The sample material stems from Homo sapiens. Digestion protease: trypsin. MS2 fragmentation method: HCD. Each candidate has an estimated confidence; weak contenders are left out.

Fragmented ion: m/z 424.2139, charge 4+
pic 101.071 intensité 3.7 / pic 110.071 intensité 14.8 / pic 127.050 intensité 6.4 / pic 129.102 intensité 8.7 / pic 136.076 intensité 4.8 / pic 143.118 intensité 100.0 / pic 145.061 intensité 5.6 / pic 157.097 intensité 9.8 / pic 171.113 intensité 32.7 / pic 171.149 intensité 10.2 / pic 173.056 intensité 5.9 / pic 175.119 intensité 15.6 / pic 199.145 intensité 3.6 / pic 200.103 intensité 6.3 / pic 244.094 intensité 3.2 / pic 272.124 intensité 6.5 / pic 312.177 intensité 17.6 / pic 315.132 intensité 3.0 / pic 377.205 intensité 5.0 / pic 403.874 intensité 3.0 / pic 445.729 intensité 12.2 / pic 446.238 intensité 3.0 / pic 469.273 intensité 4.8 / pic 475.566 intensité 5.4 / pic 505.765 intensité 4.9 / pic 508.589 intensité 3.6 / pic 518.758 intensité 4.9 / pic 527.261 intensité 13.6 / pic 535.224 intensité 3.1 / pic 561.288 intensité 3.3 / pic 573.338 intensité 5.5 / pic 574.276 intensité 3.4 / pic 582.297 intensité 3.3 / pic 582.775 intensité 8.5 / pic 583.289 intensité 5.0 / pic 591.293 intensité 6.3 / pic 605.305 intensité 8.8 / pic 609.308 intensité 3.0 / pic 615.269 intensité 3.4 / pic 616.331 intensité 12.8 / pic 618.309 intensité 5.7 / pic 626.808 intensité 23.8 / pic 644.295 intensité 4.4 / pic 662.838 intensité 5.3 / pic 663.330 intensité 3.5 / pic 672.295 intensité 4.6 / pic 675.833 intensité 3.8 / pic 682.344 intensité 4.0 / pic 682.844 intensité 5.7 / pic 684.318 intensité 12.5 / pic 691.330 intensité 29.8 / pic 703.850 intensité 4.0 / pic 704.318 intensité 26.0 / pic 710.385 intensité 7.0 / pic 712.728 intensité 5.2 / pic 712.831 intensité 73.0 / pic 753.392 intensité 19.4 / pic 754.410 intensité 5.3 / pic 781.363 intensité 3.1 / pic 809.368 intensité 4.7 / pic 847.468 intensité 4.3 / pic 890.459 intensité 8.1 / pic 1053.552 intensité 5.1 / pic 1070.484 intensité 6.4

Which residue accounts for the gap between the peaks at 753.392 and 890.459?
That is a gap of 137.067, so it matches histidine (H) (residue mass 137.059).

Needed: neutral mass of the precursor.
1692.826 Da; that is (m/z − 1.00728) times 4.

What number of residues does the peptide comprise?
14 residues.

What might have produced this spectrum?
AVVGDAQYHHFR[Deamidated]HR, probability 0.99

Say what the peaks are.
ion	m/z
Q immonium	101.07
H immonium	110.07
internal-VG-CO	129.10
Y immonium	136.08
a_2	143.12
internal-GD-CO	145.06
internal-VG	157.10
b_2	171.11
internal-VV-CO	171.15
internal-GD	173.06
y_1	175.12
internal-VV	199.15
internal-AQ	200.10
internal-GDA	244.09
internal-VGD	272.12
y_2	312.18
internal-DAQ	315.13
y_5^2	377.21
y_6^2	445.73
y_11^3	475.57
y_12^3	508.59
y_7^2	527.26
y_8-NH3^2	582.78
y_8^2	591.29
y_4	616.33
y_9^2	626.81
y_10^2	684.32
y_11-NH3^2	704.32
y_11^2	712.83
y_5	753.39
y_6	890.46

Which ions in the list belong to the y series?
y1, y2, y4, y5, y6, y7, y8, y9, y10, y11 and y12.

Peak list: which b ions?
b2.

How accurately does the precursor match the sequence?
Using the theoretical m/z of 424.2131, one obtains an error of +1.9 ppm.